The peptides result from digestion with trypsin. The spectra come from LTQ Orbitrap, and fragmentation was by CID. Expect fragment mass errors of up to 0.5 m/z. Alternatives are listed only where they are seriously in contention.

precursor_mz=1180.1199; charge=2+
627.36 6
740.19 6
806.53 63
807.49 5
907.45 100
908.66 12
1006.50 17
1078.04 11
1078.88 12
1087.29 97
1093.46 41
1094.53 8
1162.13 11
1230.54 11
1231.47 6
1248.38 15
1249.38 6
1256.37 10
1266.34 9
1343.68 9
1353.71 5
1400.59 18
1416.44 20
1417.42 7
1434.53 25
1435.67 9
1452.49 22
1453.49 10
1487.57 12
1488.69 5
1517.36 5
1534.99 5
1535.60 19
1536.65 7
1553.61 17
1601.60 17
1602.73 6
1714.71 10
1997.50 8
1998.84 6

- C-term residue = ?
  Lysine [K].

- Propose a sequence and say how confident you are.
  1. SVPTFLLNSGSYSVTPTFVAGSK: very high, 99%

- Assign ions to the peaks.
  627.36 = b6-H2O, 740.19 = b7-H2O, 806.53 = y8, 807.49 = y8+i, 907.45 = y9, 1006.50 = y10, 1078.04 = y21-H2O^2, 1087.29 = y21^2, 1093.46 = y11, 1094.53 = y11+i, 1248.38 = b12-H2O, 1256.37 = y12, 1266.34 = b12, 1343.68 = y13, 1353.71 = b13, 1400.59 = y14, 1434.53 = b14-H2O, 1452.49 = b14, 1453.49 = b14+i, 1487.57 = y15, 1488.69 = y15+i, 1535.60 = b15-H2O, 1553.61 = b15, 1601.60 = y16, 1602.73 = y16+i, 1714.71 = y17

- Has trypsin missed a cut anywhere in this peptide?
  Missed sites: 0.

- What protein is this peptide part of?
  Clostridial hydrophobic W (FXB42_07820, A0A5D0WNU2, Acetobacterium wieringae), residues 376 to 398.